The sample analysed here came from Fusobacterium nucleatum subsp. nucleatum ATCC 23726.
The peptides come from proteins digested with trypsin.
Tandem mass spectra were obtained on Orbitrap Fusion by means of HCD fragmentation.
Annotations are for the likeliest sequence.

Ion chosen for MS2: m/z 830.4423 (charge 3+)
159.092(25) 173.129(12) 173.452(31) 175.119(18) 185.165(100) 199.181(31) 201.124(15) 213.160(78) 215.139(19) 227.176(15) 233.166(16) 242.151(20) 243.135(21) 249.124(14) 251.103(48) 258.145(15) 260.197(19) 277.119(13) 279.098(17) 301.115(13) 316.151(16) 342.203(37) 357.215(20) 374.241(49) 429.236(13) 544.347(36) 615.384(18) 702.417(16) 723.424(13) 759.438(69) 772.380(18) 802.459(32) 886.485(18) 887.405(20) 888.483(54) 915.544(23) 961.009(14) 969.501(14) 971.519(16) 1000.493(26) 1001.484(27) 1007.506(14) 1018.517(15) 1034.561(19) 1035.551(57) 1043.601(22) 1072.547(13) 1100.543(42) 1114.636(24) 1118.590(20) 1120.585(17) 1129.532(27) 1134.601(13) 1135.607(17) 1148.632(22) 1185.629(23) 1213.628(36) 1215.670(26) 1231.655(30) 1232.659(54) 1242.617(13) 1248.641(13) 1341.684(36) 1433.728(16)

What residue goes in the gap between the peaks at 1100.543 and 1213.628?
The gap equals 113.085 and corresponds to leucine or isoleucine (L/I), which has a residue mass of 113.084.

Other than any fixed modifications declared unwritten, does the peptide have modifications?
None to report.

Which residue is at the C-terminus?
Lysine, K.

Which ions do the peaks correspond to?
{"185.165": "a2", "213.160": "b2", "215.139": "internal-LE-CO", "242.151": "internal-IQ", "243.135": "internal-LE", "249.124": "internal-FE-CO", "260.197": "y2", "277.119": "internal-FE", "342.203": "b3", "357.215": "y3-NH3", "374.241": "y3", "544.347": "y5", "615.384": "y6", "702.417": "y7", "759.438": "y8", "888.483": "y9", "969.501": "b9", "1018.517": "y10-NH3", "1035.551": "y10", "1072.547": "a10", "1100.543": "b10", "1148.632": "y11", "1185.629": "a11", "1213.628": "b11", "1341.684": "b12"}

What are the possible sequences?
VLEIDGDRAMIQLFEGSAGINLK
Probability correct: 0.99

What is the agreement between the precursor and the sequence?
Theoretical m/z = 830.4405, thus error = +2.2 ppm.

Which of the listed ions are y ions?
y2, y3, y5, y6, y7, y8, y9, y10 and y11.

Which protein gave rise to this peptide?
V-type ATP synthase beta chain (atpB, Q8RI79), residues 44 to 66.

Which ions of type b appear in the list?
b2, b3, b9, b10, b11 and b12.